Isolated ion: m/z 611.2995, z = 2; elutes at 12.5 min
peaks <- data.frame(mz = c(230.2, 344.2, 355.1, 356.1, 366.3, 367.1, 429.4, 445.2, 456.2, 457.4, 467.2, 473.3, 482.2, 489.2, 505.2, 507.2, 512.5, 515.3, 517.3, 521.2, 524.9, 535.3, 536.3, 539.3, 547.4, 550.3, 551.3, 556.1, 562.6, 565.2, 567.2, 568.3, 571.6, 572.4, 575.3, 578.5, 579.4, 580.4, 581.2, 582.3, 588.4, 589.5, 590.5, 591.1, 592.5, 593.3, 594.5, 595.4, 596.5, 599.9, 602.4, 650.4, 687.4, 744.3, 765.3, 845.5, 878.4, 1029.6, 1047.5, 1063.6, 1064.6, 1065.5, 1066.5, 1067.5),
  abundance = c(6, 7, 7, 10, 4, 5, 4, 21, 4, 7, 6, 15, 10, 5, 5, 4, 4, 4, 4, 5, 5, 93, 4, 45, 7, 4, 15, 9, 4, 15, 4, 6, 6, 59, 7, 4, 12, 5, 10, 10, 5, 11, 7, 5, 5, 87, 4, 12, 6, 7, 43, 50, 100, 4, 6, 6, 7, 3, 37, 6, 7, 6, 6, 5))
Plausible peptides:
- [TMT6plex]-NIDDGTSDR: near certain, 99%
PTMs: a TMT 6/10/11-plex tag on the N-terminus
Molecular formula: C45[13C]4H81N14[15N]O21
Theoretical neutral mass: 1220.5836 Da
Error: +0.7 ppm
Share of listed intensity explained: 48%
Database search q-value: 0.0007
Observed mass: 1220.584 Da
Explained peaks:
344.2  b1
429.4  a2
457.4  b2
517.3  y5-H2O
535.3  y5
536.3  y5 iso1
572.4  b3
602.4  p-H2O++
650.4  y6
687.4  b4
765.3  y7
845.5  b6
878.4  y8
1029.6  b8-H2O
1047.5  b8

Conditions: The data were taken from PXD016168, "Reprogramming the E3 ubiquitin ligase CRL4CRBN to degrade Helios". The sample under study is from Homo sapiens. Proteolysis: trypsin. Instrument: Orbitrap Fusion Lumos; fragmentation: CID. Fragments were measured at unit resolution, so match them within 0.5 m/z.